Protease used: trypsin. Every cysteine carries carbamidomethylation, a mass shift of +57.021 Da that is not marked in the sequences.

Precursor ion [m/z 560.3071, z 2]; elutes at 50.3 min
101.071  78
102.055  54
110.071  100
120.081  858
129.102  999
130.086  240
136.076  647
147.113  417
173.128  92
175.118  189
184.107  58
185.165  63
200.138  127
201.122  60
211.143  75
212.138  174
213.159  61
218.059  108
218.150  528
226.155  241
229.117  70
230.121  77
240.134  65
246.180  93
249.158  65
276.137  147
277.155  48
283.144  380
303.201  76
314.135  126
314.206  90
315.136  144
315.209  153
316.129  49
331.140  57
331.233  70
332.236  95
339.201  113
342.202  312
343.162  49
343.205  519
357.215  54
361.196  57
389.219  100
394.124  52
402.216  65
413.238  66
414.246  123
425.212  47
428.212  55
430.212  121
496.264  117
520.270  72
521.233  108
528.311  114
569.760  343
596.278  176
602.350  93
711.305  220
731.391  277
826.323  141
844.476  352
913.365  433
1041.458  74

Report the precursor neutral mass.
Applying (m/z − 1.00728) × 2 yields 1118.600 Da.

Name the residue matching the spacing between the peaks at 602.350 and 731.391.
Taking the difference yields 129.041, in agreement with glutamate (E), residue mass 129.043.

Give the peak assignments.
m/z 147.113: y(1) +K
m/z 246.180: y(2) +V
m/z 602.350: y(5) +LDQ
m/z 731.391: y(6) +E
m/z 844.476: y(7) +I
m/z 276.137: b(2) +M[Oxidation]K
m/z 389.219: b(3) +I
m/z 129.102: y(1)-H2O
m/z 130.086: y(1)-NH3
m/z 357.215: y(3)-NH3
m/z 212.138: b(2)-CH4SO
m/z 528.311: p-CH4SO^2+
m/z 101.071: Q immonium
m/z 102.055: E immonium

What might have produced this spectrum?
  M[Oxidation]KIELDQVK | 99%

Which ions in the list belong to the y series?
y1, y2, y5, y6 and y7.

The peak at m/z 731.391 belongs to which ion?
m/z 731.391 corresponds to y(6), i.e. the last 6 residues (ELDQVK), charge 1+.